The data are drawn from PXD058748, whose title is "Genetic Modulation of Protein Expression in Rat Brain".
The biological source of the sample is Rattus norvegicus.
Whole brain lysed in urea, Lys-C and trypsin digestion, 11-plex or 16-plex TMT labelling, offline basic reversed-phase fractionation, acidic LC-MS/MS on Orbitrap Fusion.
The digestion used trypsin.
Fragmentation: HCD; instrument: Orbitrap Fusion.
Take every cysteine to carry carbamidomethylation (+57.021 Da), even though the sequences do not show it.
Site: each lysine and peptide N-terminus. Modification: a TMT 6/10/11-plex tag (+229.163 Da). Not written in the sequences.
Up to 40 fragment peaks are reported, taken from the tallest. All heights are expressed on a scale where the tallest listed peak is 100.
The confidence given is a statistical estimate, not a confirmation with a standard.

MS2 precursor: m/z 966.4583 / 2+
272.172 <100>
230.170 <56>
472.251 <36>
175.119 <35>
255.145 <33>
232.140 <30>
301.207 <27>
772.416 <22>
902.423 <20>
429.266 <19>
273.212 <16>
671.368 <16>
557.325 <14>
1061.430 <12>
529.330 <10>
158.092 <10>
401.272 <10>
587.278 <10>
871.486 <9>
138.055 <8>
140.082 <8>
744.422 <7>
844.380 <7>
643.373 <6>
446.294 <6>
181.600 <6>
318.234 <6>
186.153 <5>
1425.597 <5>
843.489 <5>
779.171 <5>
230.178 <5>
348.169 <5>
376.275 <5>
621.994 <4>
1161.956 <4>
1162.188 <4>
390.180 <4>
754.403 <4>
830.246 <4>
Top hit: AQQNTVGCGAEDAEPR [99%]
PTMs: only the fixed ones; Formula: C74[13C]4H127N24[15N]O30S; Theoretical neutral mass: 1930.9006 Da; Precursor error: +0.8 ppm; Intensity explained: 77%; Protein: protein-ribulosamine 3-kinase (Fn3k, D3ZZU8); Location: 123-138; Measured neutral mass: 1930.902 Da; Residues whose order the peaks leave open: G7-C8, G9-E11, A13-E14
Peak assignments: [(175.12, "y1 +R"), (272.17, "y2 +P"), (472.25, "y4 +AE"), (587.28, "y5 +D"), (844.38, "y8 +GAE"), (1061.43, "y10 +GC"), (301.21, "b1 +A"), (429.27, "b2 +Q"), (557.33, "b3 +Q"), (671.37, "b4 +N"), (772.42, "b5 +T"), (871.49, "b6 +V"), (158.09, "y1-NH3"), (255.15, "y2-NH3"), (754.40, "b5-H2O"), (273.21, "a1"), (401.27, "a2"), (529.33, "a3"), (643.37, "a4"), (744.42, "a5"), (843.49, "a6"), (230.17, "intact tag")]